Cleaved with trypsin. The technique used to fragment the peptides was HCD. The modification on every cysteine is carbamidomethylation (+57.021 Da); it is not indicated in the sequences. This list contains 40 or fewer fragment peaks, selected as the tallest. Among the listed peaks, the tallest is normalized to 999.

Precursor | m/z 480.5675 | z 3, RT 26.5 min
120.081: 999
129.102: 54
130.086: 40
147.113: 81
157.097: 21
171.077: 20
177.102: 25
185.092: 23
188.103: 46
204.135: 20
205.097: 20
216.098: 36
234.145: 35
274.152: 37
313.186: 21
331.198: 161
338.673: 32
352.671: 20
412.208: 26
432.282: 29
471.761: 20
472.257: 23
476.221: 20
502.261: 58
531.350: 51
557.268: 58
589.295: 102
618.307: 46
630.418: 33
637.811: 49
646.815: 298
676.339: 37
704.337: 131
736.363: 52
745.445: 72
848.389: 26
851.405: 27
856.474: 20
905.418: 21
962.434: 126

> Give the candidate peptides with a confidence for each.
FGDRVEFSGNPSK, probability 99%

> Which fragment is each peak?
y1 at 147.113, y2 at 234.145, y3 at 331.198, y5 at 502.261, y6 at 589.295, y7 at 736.363, y11++ at 618.307, y12++ at 646.815, b2 at 205.097, b4 at 476.221, b6 at 704.337, b6++ at 352.671, b7 at 851.405, y1-H2O at 129.102, y1-NH3 at 130.086, y3-H2O at 313.186, y3-H2O++ at 157.097, y12-H2O++ at 637.811, a2 at 177.102, a6 at 676.339, int PS at 185.092, Imm-F at 120.081
Likely interfering peptide: NTDVVATLK/2 at m/z 480.77, with b2 at 216.098, y4 at 432.282, y5 at 531.350, y6 at 630.418, y7 at 745.445